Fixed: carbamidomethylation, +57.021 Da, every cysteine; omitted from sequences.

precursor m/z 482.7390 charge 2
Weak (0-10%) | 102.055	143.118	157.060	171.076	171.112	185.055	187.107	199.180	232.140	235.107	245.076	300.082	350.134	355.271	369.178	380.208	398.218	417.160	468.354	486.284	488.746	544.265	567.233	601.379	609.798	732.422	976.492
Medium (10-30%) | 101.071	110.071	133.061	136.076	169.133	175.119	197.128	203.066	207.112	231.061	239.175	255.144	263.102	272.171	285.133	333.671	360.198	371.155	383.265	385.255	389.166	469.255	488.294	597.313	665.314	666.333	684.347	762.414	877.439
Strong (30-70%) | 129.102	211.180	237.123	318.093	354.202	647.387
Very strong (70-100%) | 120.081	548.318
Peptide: SN[Deamidated]DVYLPR (prob. 99%)
Modifications: deamidation on N2
Molecular formula: C42H65N11O15
Theoretical neutral mass: 963.4662 Da
Precursor mass error: -2.8 ppm
Intensity explained: 35%
Bonds covered: 7 of 7
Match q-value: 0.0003
Order taken from the database: none
Marked peaks: 548.318: y(4) | 647.387: y(5) | 318.093: b(3) | 762.414: y(6) | 272.171: y(2) | 385.255: y(3) | 203.066: b(2) | 175.119: y(1) | 389.166: a(4) | 136.076: imm. Y | 877.439: y(7) | 255.144: y(2)-NH3 | 300.082: b(3)-H2O | 185.055: b(2)-H2O | 417.160: b(4)

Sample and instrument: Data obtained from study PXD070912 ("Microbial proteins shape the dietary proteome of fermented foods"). Recorded for this sample: material: tempeh; extract: SDS lysate, S-Trap tryptic peptides. Protease: trypsin. Fragmentation by HCD; spectra measured on Orbitrap Exploris 480.